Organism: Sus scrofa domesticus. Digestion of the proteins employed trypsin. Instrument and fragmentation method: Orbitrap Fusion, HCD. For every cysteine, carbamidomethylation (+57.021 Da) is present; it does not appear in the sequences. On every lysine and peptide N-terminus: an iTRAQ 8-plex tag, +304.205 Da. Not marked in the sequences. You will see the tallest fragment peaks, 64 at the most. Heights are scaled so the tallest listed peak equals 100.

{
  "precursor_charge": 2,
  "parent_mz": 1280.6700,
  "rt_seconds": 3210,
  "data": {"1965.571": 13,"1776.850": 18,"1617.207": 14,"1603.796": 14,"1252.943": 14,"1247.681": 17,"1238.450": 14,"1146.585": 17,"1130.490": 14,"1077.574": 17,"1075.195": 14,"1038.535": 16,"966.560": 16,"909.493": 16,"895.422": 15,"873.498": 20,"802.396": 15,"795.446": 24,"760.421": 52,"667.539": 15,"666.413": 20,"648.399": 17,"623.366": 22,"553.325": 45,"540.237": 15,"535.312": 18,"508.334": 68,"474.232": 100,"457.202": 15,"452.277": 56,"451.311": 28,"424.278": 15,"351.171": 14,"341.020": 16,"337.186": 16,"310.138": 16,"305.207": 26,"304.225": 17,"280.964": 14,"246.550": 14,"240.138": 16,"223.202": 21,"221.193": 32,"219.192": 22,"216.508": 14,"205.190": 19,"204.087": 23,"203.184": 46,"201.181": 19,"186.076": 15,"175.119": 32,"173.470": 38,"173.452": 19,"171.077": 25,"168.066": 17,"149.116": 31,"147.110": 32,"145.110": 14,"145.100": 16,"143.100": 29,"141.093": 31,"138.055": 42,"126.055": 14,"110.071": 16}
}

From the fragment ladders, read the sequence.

The neutral mass is 2559.325 Da for the 2+ precursor at m/z 1280.6700.

In the y series, reading runs from the C-terminus and begins at water plus a proton (19.018):
y1 451.311: +432.293 = K(+304.21)
y2 508.334: +57.023 = G
y3 623.366: +115.032 = D
y4 760.421: +137.055 = H
y5 873.498: +113.077 = L/I
Interval from the last y ion to the full peptide (MH+): 1686.83 = residues not identified by this step

With a proton (1.007) as the starting point, the b ladder from the N-terminus reads:
b1 452.277: +451.270 = F with the terminal +304.21
b2 553.325: +101.048 = T
b3 666.413: +113.088 = L/I
b4 795.446: +129.033 = E
b5 909.493: +114.047 = N
b6 1038.535: +129.042 = E

Across the two ladders, b 1038.535 to the complement of y 873.498: 649.31 = residues not identified by this step

Putting the steps together: FTLENE[649.31 Da]LHDGK. This is not a full sequence. Each L may be isoleucine.

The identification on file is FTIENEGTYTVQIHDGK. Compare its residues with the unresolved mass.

- GTYTVQ: calculated 649.307, observed 649.31
Total: 2559.343 Da calculated, 2559.325 Da from the precursor.

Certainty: 0.99
Annotation:
imm H 110.071
a1 424.278
y1 451.311
b1 452.277
y2 508.334
b2-H2O 535.312
b2 553.325
y3 623.366
b3-H2O 648.399
b3 666.413
y4 760.421
b4 795.446
y5 873.498
b5 909.493
b6 1038.535